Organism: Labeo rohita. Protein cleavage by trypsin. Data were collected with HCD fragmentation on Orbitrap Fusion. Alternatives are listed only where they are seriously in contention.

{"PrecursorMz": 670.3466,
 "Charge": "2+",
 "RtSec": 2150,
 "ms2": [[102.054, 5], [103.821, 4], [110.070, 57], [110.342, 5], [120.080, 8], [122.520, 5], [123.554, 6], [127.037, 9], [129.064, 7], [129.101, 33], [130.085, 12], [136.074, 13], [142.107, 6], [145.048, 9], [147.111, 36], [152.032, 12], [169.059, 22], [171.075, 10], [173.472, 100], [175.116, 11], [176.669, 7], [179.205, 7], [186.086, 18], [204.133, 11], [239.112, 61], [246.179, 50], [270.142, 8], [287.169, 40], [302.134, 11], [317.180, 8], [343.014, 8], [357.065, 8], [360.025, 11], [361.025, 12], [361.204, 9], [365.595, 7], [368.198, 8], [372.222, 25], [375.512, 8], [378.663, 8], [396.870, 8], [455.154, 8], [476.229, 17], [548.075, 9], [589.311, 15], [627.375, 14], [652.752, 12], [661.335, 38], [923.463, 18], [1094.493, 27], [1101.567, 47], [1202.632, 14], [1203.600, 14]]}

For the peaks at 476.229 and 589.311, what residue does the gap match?
Observed difference: 113.082. Matching residue: leucine or isoleucine (L/I). Residue mass: 113.084.

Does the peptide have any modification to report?
Yes, list deamidation on N10.

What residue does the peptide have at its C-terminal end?
K, that is, lysine.

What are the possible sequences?
HTGPSATVLN[Deamidated]DVK
How sure: 98%
Next best: nothing close

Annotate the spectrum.
imm(H)	110.070
y1-H2O	129.101
y1-NH3	130.085
y1	147.111
b2	239.112
y2	246.179
y3	361.204
y4	476.229
y5	589.311
parent-H2O++	661.335
b11	1094.493
y11	1101.567

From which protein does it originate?
Protein disulfide-isomerase (H4Q32_005533, A0ABQ8N100), residues 172 to 184.

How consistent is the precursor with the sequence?
The theoretical m/z is 670.3462, which gives an error of +0.5 ppm.